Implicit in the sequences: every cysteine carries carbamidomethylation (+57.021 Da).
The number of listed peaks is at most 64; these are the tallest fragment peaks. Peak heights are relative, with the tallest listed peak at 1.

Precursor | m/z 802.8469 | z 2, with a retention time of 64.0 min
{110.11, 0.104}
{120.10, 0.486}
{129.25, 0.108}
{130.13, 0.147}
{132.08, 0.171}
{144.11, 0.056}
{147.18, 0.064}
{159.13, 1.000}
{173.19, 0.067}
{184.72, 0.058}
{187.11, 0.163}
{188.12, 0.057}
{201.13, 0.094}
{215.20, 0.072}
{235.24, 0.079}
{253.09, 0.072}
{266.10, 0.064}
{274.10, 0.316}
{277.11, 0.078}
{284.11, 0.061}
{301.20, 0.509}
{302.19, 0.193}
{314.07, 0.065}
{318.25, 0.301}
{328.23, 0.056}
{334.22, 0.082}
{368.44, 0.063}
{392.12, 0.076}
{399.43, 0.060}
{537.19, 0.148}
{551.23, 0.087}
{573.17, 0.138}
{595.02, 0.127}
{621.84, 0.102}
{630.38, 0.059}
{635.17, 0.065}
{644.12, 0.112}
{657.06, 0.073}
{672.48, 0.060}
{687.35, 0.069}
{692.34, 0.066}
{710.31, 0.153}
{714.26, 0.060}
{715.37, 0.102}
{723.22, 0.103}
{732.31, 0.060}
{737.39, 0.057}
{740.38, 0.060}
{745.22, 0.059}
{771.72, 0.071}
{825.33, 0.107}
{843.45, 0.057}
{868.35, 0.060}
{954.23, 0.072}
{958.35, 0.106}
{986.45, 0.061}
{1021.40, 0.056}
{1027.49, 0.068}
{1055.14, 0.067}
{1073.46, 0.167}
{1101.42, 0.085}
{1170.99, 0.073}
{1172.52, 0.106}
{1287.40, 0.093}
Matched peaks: 132.08 (y1); 318.25 (y2); 1027.49 (y8); 710.31 (y11²⁺); 187.11 (b2); 334.22 (b3); 715.37 (b6); 843.45 (b7); 958.35 (b8); 1073.46 (b9); 537.19 (b9²⁺); 1172.52 (b10); 1287.40 (b11); 301.20 (y2-NH3); 825.33 (b7-H2O); 687.35 (a6); 110.11 (imm H); 120.10 (imm F)
Candidate peptides: {"ADFEDHKDDVDWL": "very high, 99%"}
Modifications: none; Formula: C71H97N17O26; Precursor mass error: +0.1 ppm; Explained intensity: 39%; Observed mass: 1603.679 Da

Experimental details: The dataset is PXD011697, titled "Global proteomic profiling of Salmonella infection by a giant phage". Species: Salmonella phage SPN3US. Sample conditions: material: cells; medium: M9CA medium with glucose. Peptides were generated by digestion with trypsin. Data were collected on Orbitrap Fusion Lumos. Fragment tolerance: 0.5 m/z.